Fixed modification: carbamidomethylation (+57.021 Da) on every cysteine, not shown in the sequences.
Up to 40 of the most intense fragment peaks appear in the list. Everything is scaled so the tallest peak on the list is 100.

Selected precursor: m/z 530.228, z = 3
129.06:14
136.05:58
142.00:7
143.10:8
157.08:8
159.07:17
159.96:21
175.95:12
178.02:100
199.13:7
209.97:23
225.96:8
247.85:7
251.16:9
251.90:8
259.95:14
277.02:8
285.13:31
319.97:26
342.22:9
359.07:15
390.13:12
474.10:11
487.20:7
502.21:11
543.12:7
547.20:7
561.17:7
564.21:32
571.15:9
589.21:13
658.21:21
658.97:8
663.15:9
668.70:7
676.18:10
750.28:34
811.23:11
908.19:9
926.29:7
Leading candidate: HFGCSSYSVSSNEK - very strong
Chemical formula: C66H97N19O25S; Monoisotopic mass: 1587.6624 Da; Matched intensity: 47%; Backbone bonds with an ion: 9 of 13; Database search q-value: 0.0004; Precursor neutral mass: 1587.662 Da
Assigned peaks:
- 390.13: y3
- 564.21: y5
- 663.15: y6
- 750.28: y7
- 285.13: b2
- 143.10: b2++
- 342.22: b3
- 502.21: b4
- 589.21: b5
- 676.18: b6
- 926.29: b8
- 129.06: y1-H2O
- 547.20: y5-NH3
- 571.15: b5-H2O
- 658.21: b6-H2O
- 474.10: a4
- 561.17: a5
- 136.05: immonium Y

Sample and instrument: Proteolytic enzyme: trypsin. Fragmented by HCD. Fragment masses are of low resolution, good to about 0.5 m/z.